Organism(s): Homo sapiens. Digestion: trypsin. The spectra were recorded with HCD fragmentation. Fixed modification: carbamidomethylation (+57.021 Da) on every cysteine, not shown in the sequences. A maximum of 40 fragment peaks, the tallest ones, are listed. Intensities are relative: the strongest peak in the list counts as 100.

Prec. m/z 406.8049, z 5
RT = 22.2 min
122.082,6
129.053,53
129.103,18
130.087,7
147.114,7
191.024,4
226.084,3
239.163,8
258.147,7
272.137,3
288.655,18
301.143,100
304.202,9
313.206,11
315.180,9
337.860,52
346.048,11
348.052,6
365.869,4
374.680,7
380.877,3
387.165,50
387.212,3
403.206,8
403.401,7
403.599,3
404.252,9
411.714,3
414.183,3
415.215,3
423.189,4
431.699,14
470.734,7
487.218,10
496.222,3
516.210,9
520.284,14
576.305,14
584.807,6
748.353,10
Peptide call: DRDEKKGPLENGDGDKEK [99%]
Modified residues: none; Monoisotopic mass: 2028.9712 Da; Neutral mass: 2028.988 Da
Fragment assignments: 147.114 = y_1, 404.252 = y_3, 576.305 = y_5, 288.655 = y_5(2+), 748.353 = y_7, 374.680 = y_7(2+), 431.699 = y_8(2+), 496.222 = y_9(2+), 272.137 = b_2, 387.165 = b_3, 516.210 = b_4, 415.215 = b_7(2+), 520.284 = b_9(2+), 584.807 = b_10(2+), 129.103 = y_1-H2O, 130.087 = y_1-NH3, 258.147 = y_2-H2O, 423.189 = y_8-NH3(2+), 487.218 = y_9-H2O(2+), 403.206 = p-H2O(5+), 403.401 = p-NH3(5+), 403.599 = p-NH3(5+) M+1